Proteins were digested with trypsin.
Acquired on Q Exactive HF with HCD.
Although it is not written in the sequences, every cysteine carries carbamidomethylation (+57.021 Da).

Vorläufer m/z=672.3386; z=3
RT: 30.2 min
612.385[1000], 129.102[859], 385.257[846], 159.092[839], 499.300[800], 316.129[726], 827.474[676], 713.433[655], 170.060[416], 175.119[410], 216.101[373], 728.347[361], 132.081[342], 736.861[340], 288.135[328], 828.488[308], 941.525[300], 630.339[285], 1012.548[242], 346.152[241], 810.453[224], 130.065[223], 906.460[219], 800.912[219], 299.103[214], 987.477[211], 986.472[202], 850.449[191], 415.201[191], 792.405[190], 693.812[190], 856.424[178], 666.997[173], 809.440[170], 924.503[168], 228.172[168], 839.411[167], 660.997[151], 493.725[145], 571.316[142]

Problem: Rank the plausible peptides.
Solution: WEVKPSEM(+15.99)ANNTLNPIR
Match confidence: 99%

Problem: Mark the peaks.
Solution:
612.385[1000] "y5", 129.102[859] "unassigned", 385.257[846] "y3", 159.092[839] "immonium W", 499.300[800] "y4", 316.129[726] "b2", 827.474[676] "y7", 713.433[655] "y6", 170.060[416] "unassigned", 175.119[410] "y1", 216.101[373] "unassigned", 728.347[361] "y13-NH3²⁺", 132.081[342] "unassigned", 736.861[340] "y13²⁺", 288.135[328] "a2", 828.488[308] "unassigned", 941.525[300] "y8", 630.339[285] "unassigned", 1012.548[242] "y9", 346.152[241] "unassigned", 810.453[224] "y7-NH3", 130.065[223] "unassigned", 906.460[219] "y16-NH3²⁺", 800.912[219] "y14²⁺", 299.103[214] "unassigned", 987.477[211] "unassigned", 986.472[202] "unassigned", 850.449[191] "y15²⁺", 415.201[191] "b3", 792.405[190] "y14-NH3²⁺", 693.812[190] "b12-NH3²⁺", 856.424[178] "b7", 666.997[173] "unassigned", 809.440[170] "unassigned", 924.503[168] "y8-NH3", 228.172[168] "VK internal", 839.411[167] "unassigned", 660.997[151] "unassigned", 493.725[145] "b8-NH3²⁺", 571.316[142] "unassigned"

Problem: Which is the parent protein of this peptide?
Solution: Tyrosine aminotransferase (F2P81_006725, A0A6A4T3U5), residues 351 to 367; the same sequence is also encoded elsewhere (other genes: 1).

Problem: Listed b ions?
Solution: b2, b3 and b7.